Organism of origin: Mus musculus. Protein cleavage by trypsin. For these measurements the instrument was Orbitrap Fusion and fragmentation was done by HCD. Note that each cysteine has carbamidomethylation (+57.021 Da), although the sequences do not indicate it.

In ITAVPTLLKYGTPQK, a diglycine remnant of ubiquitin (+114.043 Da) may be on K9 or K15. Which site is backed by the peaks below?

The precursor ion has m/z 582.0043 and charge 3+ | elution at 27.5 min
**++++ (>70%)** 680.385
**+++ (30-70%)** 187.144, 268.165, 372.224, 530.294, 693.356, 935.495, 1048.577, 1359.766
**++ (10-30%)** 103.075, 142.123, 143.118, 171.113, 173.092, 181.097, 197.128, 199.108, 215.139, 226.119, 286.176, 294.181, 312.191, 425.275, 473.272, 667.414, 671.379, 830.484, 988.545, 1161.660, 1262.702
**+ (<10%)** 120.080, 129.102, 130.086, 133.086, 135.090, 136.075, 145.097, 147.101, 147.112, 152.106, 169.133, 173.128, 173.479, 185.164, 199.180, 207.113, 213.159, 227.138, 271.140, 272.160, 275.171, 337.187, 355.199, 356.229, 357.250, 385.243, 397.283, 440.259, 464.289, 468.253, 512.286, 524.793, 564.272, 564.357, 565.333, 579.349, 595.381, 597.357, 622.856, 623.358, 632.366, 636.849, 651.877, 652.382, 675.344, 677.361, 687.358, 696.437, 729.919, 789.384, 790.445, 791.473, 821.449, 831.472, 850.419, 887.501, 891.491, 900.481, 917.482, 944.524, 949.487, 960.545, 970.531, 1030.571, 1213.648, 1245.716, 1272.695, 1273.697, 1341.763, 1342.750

Supporting ion data: y_3 at 372.224, y_5 at 530.294 and y_6 at 693.356. Fit: K9, not K15. The modified site is K9, giving ITAVPTLLK(+114.04)YGTPQK.

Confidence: 99%
Fragment assignments:
m/z 129.10: y_1-H2O
m/z 130.09: y_1-NH3
m/z 136.08: Y immonium
m/z 143.12: int(AV-CO)
m/z 145.10: int(TA-CO)
m/z 147.11: y_1
m/z 171.11: int(AV)
m/z 173.09: int(TA)
m/z 181.10: int(PT-H2O)
m/z 187.14: a_2
m/z 197.13: b_2-H2O
m/z 199.11: int(PT)
m/z 215.14: b_2
m/z 226.12: int(PQ)
m/z 268.17: b_3-H2O
m/z 272.16: int(TAV)
m/z 275.17: y_2
m/z 286.18: b_3
m/z 294.18: int(PTL-H2O)
m/z 312.19: int(PTL)
m/z 355.20: y_3-NH3
m/z 356.23: int(LK(+114.04))
m/z 357.25: a_4
m/z 372.22: y_3
m/z 385.24: b_4
m/z 425.28: int(PTLL)
m/z 464.29: b_5-H2O
m/z 468.25: y_7++
m/z 473.27: y_4
m/z 512.29: y_5-H2O
m/z 524.79: y_8++
m/z 530.29: y_5
m/z 565.33: b_6-H2O
m/z 622.86: y_10-H2O++
m/z 667.41: int(PTLLK(+114.04))
m/z 671.38: y_11-H2O++
m/z 675.34: y_6-H2O
m/z 680.39: y_11++
m/z 693.36: y_6
m/z 729.92: y_12++
m/z 790.45: b_14-H2O++
m/z 917.48: y_7-H2O
m/z 935.50: y_7
m/z 1030.57: y_8-H2O
m/z 1048.58: y_8
m/z 1161.66: y_9
m/z 1262.70: y_10
m/z 1341.76: y_11-H2O
m/z 1359.77: y_11